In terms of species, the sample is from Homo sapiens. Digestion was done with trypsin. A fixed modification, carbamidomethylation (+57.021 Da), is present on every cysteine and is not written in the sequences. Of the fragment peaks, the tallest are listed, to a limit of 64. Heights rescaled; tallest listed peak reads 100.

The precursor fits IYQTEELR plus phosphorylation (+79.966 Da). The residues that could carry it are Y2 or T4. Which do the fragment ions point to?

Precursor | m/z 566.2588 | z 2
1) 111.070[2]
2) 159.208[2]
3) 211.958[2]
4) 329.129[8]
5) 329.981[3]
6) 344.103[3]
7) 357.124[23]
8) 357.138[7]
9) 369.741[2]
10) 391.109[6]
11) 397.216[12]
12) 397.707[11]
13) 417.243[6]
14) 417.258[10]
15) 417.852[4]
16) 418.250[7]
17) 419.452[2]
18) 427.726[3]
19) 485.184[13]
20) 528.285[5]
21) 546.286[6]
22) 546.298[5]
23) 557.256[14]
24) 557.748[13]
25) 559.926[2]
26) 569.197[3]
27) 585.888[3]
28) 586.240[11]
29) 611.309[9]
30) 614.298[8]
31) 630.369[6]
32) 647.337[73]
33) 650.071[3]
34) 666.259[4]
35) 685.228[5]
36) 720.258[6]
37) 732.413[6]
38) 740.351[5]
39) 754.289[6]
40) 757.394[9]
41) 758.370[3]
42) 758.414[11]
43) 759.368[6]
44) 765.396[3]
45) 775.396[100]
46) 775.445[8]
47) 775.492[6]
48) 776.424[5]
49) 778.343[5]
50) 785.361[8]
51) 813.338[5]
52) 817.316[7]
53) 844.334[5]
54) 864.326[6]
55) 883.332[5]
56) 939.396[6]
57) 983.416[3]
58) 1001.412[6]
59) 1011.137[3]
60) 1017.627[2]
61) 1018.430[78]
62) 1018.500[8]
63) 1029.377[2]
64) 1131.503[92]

Looking at b(2) at 357.124, y(5) at 647.337 and y(6) at 775.396, the match is with Y2, not with T4. The site turns out to be Y2: IY(+79.97)QTEELR.

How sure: near certain, 99%
Interpreted peaks: y(3) (417.24); y(4) (546.29); y(5) (647.34); y(6) (775.40); y(7) (1018.43); b(2) (357.12); b(3) (485.18); y(4)-18 (528.29); y(6)-18 (757.39); y(6)-17 (758.37); y(7)-17 (1001.41); b(4)-17 (569.20); b(7)-18 (939.40); a(2) (329.13); parent-18(2+) (557.26); parent-17(2+) (557.75); parent (1131.50)